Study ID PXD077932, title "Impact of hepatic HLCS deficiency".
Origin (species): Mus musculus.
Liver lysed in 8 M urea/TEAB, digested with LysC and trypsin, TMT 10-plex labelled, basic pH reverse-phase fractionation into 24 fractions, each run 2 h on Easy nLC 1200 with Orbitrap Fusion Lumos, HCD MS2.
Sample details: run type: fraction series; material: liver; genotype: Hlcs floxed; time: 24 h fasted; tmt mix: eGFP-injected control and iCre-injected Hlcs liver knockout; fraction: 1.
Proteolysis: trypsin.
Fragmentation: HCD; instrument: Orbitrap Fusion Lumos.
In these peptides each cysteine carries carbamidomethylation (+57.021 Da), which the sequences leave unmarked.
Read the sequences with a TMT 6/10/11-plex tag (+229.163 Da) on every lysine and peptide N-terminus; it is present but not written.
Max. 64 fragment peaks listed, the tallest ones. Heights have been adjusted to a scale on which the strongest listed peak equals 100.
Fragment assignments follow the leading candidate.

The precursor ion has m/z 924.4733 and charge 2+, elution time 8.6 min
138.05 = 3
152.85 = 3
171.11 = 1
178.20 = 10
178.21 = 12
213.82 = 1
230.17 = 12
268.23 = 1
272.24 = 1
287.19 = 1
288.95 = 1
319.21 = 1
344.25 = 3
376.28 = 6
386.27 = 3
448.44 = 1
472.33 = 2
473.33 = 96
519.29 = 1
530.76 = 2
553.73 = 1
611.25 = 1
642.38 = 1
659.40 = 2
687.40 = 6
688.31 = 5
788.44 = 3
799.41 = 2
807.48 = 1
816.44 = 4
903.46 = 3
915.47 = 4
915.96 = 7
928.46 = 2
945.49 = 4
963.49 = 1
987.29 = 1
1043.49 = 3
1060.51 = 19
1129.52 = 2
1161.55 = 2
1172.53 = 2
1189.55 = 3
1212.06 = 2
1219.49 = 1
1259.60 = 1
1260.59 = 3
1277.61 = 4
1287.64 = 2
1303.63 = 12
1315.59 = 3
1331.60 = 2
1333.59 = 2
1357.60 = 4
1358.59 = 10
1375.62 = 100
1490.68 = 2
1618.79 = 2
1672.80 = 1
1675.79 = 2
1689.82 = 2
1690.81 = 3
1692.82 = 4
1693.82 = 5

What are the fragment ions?
376.28 y1+ +K | 473.33 y2+ +P | 659.40 y4+ +AD | 788.44 y5+ +E | 903.46 y6+ +D | 1161.55 y8+ +EE | 386.27 b1+ +R | 687.40 b4+ +TAE | 816.44 b5+ +E | 945.49 b6+ +E | 1060.51 b7+ +D | 530.76 b7++ | 1189.55 b8+ +E | 1260.59 b9+ +A | 1375.62 b10+ +D | 688.31 b10++ | 799.41 b5-NH3+ | 928.46 b6-NH3+ | 1043.49 b7-NH3+ | 1172.53 b8-NH3+ | 1357.60 b10-H2O+ | 1358.59 b10-NH3+ | 915.47 precursor-H2O++ | 915.96 precursor-NH3++ | 230.17 tag ion

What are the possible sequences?
RTAEEEDEADPK (prob. 99%)

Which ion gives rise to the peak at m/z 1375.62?
The peak at m/z 1375.62 is assigned to b10+, which represents the first 10 residues (RTAEEEDEAD), charge 1+.

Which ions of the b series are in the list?
b1, b4, b5, b6, b7, b8, b9 and b10.

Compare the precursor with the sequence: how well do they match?
+0.3 ppm, based on a calculated m/z of 924.4730.

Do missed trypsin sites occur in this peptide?
The chain stayed uncut after R1, which makes 1.